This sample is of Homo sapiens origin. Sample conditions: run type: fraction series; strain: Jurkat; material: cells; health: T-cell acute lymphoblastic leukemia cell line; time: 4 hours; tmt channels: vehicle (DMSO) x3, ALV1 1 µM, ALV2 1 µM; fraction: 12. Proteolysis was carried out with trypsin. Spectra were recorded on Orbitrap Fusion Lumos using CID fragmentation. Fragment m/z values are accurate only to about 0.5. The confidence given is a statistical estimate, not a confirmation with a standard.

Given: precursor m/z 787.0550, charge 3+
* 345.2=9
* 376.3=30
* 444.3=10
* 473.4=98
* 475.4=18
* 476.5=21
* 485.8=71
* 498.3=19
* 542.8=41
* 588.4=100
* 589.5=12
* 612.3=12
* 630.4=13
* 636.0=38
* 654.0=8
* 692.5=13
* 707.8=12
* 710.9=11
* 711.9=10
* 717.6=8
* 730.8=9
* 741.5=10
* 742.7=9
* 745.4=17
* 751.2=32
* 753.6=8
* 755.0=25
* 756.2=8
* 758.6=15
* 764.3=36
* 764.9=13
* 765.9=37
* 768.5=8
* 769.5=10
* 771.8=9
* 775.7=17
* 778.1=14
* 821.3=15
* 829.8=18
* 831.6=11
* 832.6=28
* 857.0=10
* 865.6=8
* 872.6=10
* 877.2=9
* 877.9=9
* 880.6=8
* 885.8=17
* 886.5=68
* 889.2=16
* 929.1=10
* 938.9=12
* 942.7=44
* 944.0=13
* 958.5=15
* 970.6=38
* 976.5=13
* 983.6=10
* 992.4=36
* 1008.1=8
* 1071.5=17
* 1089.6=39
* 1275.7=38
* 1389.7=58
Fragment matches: {"b3": 345.2, "y1": 376.3, "b4": 444.3, "y2": 473.4, "y7(2+)": 485.8, "y8(2+)": 542.8, "y3": 588.4, "y3 13C": 589.5, "b6-H2O": 612.3, "b6": 630.4, "y9(2+)": 636.0, "y10(2+)": 692.5, "y5-NH3": 741.5, "y5": 758.6, "y12(2+)": 764.3, "b16(2+)": 829.8, "y14(2+)": 865.6, "b17(2+)": 886.5, "b18(2+)": 944.0, "y16(2+) or b10-H2O": 958.5, "y7": 970.6, "b10": 976.5, "b19-H2O(2+)": 983.6, "b19(2+)": 992.4, "y17(2+)": 1008.1, "b11": 1089.6, "b12": 1275.7, "b13": 1389.7}
Putative peptide: C[Carbamidomethyl]IAVGESDGSIWNPDGIDPK[TMT6plex] (confident)
Elemental formula: C99[13C]4H160N25[15N]O35S
Observed mass: 2358.143 Da
Residues whose order the peaks leave open: C1-A3, G5-E6, S7-D8, G9-S10, P14-D15